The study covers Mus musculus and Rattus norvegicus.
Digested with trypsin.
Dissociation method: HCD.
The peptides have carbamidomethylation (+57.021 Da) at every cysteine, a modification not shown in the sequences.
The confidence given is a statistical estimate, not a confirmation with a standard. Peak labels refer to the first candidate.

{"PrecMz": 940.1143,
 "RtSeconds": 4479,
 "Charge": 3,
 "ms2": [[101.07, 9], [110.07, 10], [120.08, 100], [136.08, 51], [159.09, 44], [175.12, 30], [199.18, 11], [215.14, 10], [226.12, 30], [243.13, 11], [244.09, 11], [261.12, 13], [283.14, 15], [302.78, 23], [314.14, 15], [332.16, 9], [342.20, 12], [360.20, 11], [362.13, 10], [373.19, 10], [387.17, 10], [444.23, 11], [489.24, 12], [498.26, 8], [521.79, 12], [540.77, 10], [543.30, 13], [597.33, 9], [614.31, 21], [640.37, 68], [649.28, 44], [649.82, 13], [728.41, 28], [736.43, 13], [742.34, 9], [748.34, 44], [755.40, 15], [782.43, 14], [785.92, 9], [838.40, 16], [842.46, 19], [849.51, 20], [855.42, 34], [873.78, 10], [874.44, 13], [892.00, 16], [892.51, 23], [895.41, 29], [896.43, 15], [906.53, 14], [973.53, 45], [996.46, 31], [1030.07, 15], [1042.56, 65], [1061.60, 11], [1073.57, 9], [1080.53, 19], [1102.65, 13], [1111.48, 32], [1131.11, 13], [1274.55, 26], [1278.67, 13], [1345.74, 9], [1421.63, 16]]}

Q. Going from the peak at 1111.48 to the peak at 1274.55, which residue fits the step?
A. The difference is 163.07, which corresponds to tyrosine (Y), residue mass 163.06.

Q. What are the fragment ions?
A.
ion	m/z
y1	175.12
y3	360.20
y4	489.24
y5	649.28
y6	748.34
y7	895.41
y8	996.46
y9	1111.48
y10	1274.55
y11	1421.63
b3	342.20
b8	855.42
b10	1080.53
b8-NH3	838.40
a2	199.18
PQF internal	373.19
immonium Q	101.07
immonium F	120.08
immonium Y	136.08

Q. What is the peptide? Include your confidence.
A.
* ILDVNDNAPQFAVFYDTFVCENAR, 99%

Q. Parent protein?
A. Cadherin-10 (Cdh10, P70408, Mus musculus), residues 479 to 502 (not unique: other genes encoding it, 1).